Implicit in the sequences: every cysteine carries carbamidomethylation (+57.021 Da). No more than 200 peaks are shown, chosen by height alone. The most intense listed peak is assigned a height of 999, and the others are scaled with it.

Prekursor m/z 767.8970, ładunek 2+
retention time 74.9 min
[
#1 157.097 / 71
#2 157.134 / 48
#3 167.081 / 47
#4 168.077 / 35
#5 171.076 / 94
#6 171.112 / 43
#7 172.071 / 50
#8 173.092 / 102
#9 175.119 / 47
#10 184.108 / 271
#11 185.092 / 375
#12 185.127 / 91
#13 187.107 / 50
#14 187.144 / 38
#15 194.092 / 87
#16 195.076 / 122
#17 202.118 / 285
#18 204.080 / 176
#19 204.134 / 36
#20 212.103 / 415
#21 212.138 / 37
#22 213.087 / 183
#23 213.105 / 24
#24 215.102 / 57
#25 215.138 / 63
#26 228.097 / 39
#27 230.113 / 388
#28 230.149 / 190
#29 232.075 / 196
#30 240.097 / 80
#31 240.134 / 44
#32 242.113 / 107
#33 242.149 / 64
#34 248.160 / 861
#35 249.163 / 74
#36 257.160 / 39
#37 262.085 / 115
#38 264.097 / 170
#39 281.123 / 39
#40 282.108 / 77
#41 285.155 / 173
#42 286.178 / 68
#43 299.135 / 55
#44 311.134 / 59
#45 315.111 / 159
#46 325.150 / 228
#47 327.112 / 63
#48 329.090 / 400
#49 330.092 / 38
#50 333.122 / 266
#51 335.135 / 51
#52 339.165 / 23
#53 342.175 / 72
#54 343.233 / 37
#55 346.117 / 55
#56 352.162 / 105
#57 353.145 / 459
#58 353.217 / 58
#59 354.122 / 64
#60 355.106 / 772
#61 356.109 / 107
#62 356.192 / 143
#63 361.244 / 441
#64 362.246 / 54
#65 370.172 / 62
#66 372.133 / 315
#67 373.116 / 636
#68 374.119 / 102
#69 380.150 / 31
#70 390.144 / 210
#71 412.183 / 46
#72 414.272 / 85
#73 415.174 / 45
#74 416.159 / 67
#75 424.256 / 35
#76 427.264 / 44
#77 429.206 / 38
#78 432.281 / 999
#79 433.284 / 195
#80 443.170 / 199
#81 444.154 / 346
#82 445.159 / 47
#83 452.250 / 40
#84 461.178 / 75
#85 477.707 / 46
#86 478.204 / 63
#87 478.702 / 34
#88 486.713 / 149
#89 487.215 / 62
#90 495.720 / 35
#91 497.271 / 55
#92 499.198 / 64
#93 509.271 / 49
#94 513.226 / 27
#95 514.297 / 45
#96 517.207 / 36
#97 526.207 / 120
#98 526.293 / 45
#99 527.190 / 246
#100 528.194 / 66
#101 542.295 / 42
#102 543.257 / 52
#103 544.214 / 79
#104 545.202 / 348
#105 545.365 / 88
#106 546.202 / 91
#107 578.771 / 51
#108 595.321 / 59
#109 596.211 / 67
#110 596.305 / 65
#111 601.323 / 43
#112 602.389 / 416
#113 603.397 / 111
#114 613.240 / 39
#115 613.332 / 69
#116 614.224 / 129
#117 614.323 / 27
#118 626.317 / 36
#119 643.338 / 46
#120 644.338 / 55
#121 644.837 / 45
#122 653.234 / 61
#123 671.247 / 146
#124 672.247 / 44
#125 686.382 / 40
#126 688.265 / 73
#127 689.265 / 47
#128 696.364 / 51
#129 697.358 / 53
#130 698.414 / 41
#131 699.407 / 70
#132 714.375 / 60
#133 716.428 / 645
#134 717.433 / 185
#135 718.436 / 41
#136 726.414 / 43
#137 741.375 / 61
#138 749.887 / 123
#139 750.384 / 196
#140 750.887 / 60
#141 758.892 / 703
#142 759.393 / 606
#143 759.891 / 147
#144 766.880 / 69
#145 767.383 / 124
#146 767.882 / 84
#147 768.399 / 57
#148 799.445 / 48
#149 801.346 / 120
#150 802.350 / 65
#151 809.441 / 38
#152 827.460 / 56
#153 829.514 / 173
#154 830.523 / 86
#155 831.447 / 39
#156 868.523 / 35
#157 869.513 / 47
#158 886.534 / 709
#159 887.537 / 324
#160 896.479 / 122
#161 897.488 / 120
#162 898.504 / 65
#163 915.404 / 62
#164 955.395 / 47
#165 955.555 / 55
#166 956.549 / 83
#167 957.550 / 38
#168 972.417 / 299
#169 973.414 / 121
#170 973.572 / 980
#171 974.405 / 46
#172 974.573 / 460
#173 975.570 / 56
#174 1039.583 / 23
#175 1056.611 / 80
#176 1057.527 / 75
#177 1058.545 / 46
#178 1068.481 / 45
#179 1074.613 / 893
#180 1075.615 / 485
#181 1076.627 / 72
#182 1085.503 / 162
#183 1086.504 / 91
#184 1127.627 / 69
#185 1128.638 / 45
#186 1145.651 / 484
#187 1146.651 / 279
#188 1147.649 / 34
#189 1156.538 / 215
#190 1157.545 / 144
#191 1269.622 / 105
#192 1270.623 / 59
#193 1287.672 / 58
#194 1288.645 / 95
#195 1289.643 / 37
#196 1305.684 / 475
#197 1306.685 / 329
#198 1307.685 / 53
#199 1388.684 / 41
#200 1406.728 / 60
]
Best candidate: QTCATSGINGIALTK - 0.99
Formula: C63H111N19O23S
Calculated mass: 1533.7821 Da
Explained intensity: 68%
Bond coverage: 14 of 14
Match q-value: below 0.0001
Protein match: Adenylosuccinate synthetase (purA, Q5LTU4)
Observed mass: 1533.779 Da
Order not shown by the fragments: none
Fragment annotation: 248.160 [y2]; 361.244 [y3]; 432.281 [y4]; 545.365 [y5]; 602.389 [y6]; 716.428 [y7]; 829.514 [y8]; 886.534 [y9]; 973.572 [y10]; 1074.613 [y11]; 1145.651 [y12]; 1305.684 [y13]; 1406.728 [y14]; 230.113 [b2]; 390.144 [b3]; 461.178 [b4]; 1388.684 [b14]; 230.149 [y2-H2O]; 343.233 [y3-H2O]; 414.272 [y4-H2O]; 698.414 [y7-H2O]; 699.407 [y7-NH3]; 868.523 [y9-H2O]; 869.513 [y9-NH3]; 955.555 [y10-H2O]; 956.549 [y10-NH3]; 1056.611 [y11-H2O]; 1287.672 [y13-H2O]; 1288.645 [y13-NH3]; 644.338 [y13-H2O++]; 212.103 [b2-H2O]; 213.087 [b2-NH3]; 372.133 [b3-H2O]; 373.116 [b3-NH3]; 443.170 [b4-H2O]; 444.154 [b4-NH3]; 544.214 [b5-H2O]; 545.202 [b5-NH3]; 688.265 [b7-H2O]; 915.404 [b9-H2O]; 972.417 [b10-H2O]; 1085.503 [b11-H2O]; 1156.538 [b12-H2O]; 1269.622 [b13-H2O]; 202.118 [a2]; 758.892 [precursor-H2O++]; 157.134 [int. IA-CO]; 171.112 [int. GI]; 172.071 [int. NG]; 173.092 [int. AT]; 185.127 [int. IA]; 187.144 [int. LT-CO]; 204.080 [int. CA-CO]; 215.138 [int. LT]; 232.075 [int. CA]; 242.149 [int. GIA]; 262.085 [int. TC]; 285.155 [int. GIN]; 315.111 [int. TCA-H2O]; 333.122 [int. TCA]; 342.175 [int. GING]; 356.192 [int. NGIA]; 213.105 [b2-H2O iso1]; 249.163 [y2 iso1]; 362.246 [y3 iso1]; 374.119 [b3-NH3 iso1]; 433.284 [y4 iso1]; 445.159 [b4-NH3 iso1]; 546.202 [b5-NH3 iso1]; 603.397 [y6 iso1]; 644.837 [y13-H2O++ iso1]; 689.265 [b7-H2O iso1]; 717.433 [y7 iso1]; 718.436 [y7 iso2]; 759.393 [precursor-H2O++ iso1]; 759.891 [precursor-H2O++ iso2]; 830.523 [y8 iso1]; 887.537 [y9 iso1]; 957.550 [y10-NH3 iso1]; 973.414 [b10-H2O iso1]; 974.573 [y10 iso1]; 975.570 [y10 iso2]; 1075.615 [y11 iso1]; 1076.627 [y11 iso2]; 1086.504 [b11-H2O iso1]; 1146.651 [y12 iso1]; 1147.649 [y12 iso2]; 1157.545 [b12-H2O iso1]; 1270.623 [b13-H2O iso1]; 1289.643 [y13-NH3 iso1]; 1306.685 [y13 iso1]; 1307.685 [y13 iso2]

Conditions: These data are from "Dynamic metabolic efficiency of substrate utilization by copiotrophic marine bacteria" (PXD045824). The study's record names Alteromonas macleodii and Ruegeria pomeroyi DSS-3. Sample conditions: strain: DSS-3; material: cells; medium: acetate. Digestion of the proteins employed trypsin. MS instrument: Orbitrap Fusion.